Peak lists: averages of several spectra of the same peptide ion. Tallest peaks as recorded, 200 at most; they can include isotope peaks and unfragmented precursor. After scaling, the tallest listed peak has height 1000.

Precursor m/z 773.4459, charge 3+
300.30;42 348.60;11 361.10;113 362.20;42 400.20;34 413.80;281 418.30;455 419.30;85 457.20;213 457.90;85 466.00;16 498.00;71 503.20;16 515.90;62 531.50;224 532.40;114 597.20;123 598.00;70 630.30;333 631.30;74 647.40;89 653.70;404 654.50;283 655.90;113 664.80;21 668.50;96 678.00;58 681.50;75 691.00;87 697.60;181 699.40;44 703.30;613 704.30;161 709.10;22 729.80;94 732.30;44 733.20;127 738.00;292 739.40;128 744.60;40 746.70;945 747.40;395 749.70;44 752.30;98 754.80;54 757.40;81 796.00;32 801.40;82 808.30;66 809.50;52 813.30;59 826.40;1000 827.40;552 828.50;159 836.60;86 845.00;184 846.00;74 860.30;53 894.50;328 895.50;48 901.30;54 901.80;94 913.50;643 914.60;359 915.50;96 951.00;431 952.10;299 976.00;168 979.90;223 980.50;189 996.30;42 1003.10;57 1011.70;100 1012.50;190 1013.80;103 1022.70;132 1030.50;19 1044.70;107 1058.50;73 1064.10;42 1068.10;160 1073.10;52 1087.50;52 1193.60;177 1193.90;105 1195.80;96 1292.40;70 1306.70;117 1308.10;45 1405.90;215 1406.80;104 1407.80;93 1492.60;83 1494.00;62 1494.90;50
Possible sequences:
1. LALAFNPSHLEIVSPVVIGSVR | confident
Molecular formula: C107H176N28O29
Monoisotopic mass: 2317.3158 Da
From protein: 2-oxoglutarate dehydrogenase E1 component (sucA, P0AFG3)
Taxon: Escherichia coli
Annotated peaks: 361.10: y3, 418.30: y4, 826.40: y8, 413.80: y8++, 913.50: y9, 457.20: y9++, 1012.50: y10, 901.80: y17++, 976.00: y18++, 1068.10: y20++, 1193.60: b11, 597.20: b11++, 1306.70: b12, 653.70: b12++, 1405.90: b13, 703.30: b13++, 1492.60: b14, 746.70: b14++, 894.50: b17++, 951.00: b18++, 979.90: b19++, 400.20: y4-H2O, 738.00: b14-H2O++, 699.40: a7, 531.50: y15+++ or y5, 630.30: y6 or b6, 845.00: y16++ or b16++, 419.30: y4 isotope, 827.40: y8 isotope, 914.60: y9 isotope, 1406.80: b13 isotope

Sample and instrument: Sample from Escherichia coli. Acquired with CID fragmentation. The fragment scans are low resolution (about ±0.5 m/z).